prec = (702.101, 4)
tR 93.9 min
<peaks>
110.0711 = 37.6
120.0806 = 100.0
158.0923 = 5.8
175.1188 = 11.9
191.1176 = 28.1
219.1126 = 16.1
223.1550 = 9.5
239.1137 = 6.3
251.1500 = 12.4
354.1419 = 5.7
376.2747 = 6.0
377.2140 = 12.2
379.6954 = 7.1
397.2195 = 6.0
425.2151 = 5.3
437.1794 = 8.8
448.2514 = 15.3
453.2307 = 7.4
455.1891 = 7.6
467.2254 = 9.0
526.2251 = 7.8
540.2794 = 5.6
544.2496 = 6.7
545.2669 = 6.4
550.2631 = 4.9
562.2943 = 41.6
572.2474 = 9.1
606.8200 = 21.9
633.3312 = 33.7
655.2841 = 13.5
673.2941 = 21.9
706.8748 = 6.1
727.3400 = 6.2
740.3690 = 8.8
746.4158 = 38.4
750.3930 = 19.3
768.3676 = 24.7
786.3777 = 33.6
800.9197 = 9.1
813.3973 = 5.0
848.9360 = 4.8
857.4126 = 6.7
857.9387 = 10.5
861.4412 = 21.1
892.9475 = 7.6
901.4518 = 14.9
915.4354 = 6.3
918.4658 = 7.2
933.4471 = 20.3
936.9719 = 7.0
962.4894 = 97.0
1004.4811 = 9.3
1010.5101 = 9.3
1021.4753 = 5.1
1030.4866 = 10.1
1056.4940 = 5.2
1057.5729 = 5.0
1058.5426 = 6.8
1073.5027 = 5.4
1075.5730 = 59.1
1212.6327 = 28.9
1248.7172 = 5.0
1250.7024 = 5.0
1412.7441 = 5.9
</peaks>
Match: FASEHTIFASNTSSLHITDIANATTR
Confidence: confident, 99%
Other candidates: none in contention
Explained intensity: 89%
Cleavages seen: 20 of 25
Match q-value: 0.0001
Source protein: 3-hydroxyacyl-CoA dehydrogenase (HADH, A0ABI7YAW0)
Taxon: Felis catus
Peak labels: 110.07 = Imm-H, 120.08 = Imm-F, 158.09 = y_1-NH3, 175.12 = y_1, 191.12 = a_2, 219.11 = b_2, 223.16 = int(LH-CO), 239.11 = int(HT), 251.15 = int(LH), 354.14 = int(SEH), 377.21 = y_3, 425.22 = int(SSLH), 448.25 = y_4, 455.19 = int(SEHT), 467.23 = b_8^2+, 544.25 = a_5, 545.27 = y_5-NH3, 562.29 = y_5, 572.25 = b_5, 606.82 = y_11^2+, 633.33 = y_6, 655.28 = b_6-H2O, 673.29 = b_6, 706.87 = y_13^2+, 746.42 = y_7, 750.39 = y_14^2+, 768.37 = b_7-H2O, 786.38 = b_7, 800.92 = y_15^2+, 848.94 = y_16-H2O^2+, 857.94 = y_16^2+, 861.44 = y_8, 892.95 = y_17-NH3^2+, 901.45 = y_17^2+, 915.44 = b_8-H2O, 933.45 = b_8, 936.97 = y_18^2+, 962.49 = y_9, 1004.48 = b_9, 1010.51 = y_19^2+, 1021.48 = b_19-H2O^2+, 1030.49 = b_19^2+, 1058.54 = y_10-NH3, 1073.50 = b_10-H2O, 1075.57 = y_10, 1212.63 = y_11, 1412.74 = y_13

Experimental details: Source organism: Felis catus. Sample details: material: kidney medulla. Protein digestion was performed with trypsin. Source instrument: Orbitrap Fusion Lumos.